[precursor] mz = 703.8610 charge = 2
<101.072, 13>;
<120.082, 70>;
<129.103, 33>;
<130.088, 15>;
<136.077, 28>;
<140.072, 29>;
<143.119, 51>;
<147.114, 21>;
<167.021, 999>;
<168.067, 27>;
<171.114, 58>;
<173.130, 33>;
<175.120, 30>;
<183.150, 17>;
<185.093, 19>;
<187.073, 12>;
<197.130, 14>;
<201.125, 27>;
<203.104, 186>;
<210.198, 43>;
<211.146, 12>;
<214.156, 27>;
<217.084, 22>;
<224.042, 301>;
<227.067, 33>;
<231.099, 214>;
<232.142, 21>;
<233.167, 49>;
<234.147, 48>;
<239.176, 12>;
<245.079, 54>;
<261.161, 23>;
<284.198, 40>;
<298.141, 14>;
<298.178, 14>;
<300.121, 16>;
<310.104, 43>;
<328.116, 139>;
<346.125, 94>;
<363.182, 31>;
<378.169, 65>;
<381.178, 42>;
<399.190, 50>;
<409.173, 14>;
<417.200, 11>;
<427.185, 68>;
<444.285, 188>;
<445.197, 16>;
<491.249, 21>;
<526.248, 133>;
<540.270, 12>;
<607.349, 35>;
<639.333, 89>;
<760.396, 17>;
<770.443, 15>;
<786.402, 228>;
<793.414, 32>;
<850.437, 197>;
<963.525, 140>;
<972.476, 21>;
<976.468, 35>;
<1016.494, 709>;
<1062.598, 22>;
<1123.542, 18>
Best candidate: AVLFSEN(deam)GDVVQK
Certainty: very low
Close rivals: AVLFSENGDVVQ(deam)K (very low)
Same sequence; the site is what is uncertain.
Ions assigned for the leading candidate: 101.072 is imm Q | 120.082 is imm F | 129.103 is y1-H2O | 130.088 is y1-NH3 | 143.119 is a2 | 147.114 is y1 | 171.114 is b2 | 284.198 is b3 | 760.396 is y7 | 976.468 is y9 | 1123.542 is y10

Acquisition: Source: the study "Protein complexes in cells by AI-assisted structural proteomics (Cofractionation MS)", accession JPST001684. Species of origin: Bacillus subtilis subsp. subtilis str. 168. The proteins were cleaved with trypsin. MS used: Q Exactive.